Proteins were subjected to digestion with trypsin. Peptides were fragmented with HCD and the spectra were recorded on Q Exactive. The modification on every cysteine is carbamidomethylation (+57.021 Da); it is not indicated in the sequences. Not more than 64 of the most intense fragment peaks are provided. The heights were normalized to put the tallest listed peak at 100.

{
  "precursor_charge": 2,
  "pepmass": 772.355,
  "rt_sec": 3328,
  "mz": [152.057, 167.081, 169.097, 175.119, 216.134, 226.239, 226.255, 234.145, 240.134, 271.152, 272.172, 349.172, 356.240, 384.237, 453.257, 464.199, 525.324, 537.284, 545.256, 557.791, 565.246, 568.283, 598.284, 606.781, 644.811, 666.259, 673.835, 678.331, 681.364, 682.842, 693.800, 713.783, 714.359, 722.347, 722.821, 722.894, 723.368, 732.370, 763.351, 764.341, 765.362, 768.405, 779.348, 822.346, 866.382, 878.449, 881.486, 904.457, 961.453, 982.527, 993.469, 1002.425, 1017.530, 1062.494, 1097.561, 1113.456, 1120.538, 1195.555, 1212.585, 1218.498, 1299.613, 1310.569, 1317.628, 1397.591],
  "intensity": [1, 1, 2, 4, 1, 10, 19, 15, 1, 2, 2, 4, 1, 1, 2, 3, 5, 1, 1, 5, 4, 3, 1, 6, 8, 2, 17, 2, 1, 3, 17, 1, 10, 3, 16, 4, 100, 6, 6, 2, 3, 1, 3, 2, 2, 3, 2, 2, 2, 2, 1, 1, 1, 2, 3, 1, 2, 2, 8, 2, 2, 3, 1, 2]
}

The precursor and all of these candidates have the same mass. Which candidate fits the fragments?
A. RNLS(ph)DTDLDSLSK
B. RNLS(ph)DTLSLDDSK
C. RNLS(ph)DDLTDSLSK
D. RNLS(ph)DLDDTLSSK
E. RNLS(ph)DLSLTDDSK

Option E: RNLS(ph)DLSLTDDSK. The number of matched b and y ions is 8 for A, 11 for B, 8 for C, 10 for D and 16 for E.

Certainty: 0.99
Explained peaks:
* 234.145 = y2
* 349.172 = y3
* 464.199 = y4
* 565.246 = y5
* 678.331 = y6
* 765.362 = y7
* 878.449 = y8
* 993.469 = y9
* 271.152 = b2
* 384.237 = b3
* 666.259 = b5
* 779.348 = b6
* 866.382 = b7
* 1195.555 = b10
* 1310.569 = b11
* 1397.591 = b12
* 216.134 = y2-H2O
* 453.257 = b4-H3PO4
* 568.283 = b5-H3PO4
* 681.364 = b6-H3PO4
* 768.405 = b7-H3PO4
* 881.486 = b8-H3PO4
* 961.453 = b8-H2O
* 982.527 = b9-H3PO4
* 1062.494 = b9-H2O
* 1097.561 = b10-H3PO4
* 1212.585 = b11-H3PO4
* 1299.613 = b12-H3PO4
* 356.240 = a3
* 723.368 = prec-H3PO4²⁺
* 763.351 = prec-H2O²⁺